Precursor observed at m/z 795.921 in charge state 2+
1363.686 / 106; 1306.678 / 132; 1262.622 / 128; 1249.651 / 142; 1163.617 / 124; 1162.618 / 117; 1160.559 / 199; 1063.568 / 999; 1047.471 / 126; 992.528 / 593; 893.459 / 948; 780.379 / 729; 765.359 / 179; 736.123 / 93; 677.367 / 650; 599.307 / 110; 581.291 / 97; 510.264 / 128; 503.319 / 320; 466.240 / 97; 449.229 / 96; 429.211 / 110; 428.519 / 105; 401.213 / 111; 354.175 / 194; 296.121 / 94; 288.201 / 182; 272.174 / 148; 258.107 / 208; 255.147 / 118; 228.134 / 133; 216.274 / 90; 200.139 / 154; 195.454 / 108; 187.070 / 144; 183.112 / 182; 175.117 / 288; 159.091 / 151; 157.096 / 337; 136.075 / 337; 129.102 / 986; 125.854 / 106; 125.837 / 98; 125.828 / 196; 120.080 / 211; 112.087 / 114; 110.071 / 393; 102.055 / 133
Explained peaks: y5 (677.367) | y6 (780.379) | y7 (893.459) | y8 (992.528) | y9 (1063.568) | y10 (1162.618) | y11 (1249.651) | y12 (1306.678) | y13 (1363.686) | b2 (157.096) | b3 (228.134) | b6 (429.211) | b8 (599.307) | b7-H2O (510.264) | b8-H2O (581.291) | a2 (129.102) | a3 (200.139) | a6 (401.213) | imm R-NH3 (112.087) | imm Y (136.075) | y10 M+1 (1163.617)
Putative IDs: {"GVAGGSVAVLCPYNRK": "near certain"}
Monoisotopic mass: 1589.8348 Da; Matched intensity: 62%; Backbone bonds with an ion: 10 of 15; From protein: Polymeric immunoglobulin receptor (PIGR, P01833); Position in protein: 361-376; Protein's organism: Homo sapiens; Residues the ladder does not order: G1-V2, P12-K16

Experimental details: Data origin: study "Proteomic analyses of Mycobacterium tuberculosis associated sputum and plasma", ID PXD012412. The study's record names Mycobacterium tuberculosis and Homo sapiens. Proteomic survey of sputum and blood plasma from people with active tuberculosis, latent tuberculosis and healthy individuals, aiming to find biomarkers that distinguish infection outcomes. Conditions of this sample: extract: FASP tryptic digest. Proteins were cut into peptides with trypsin. The measurements used Q Exactive as the mass spectrometer and HCD for fragmentation.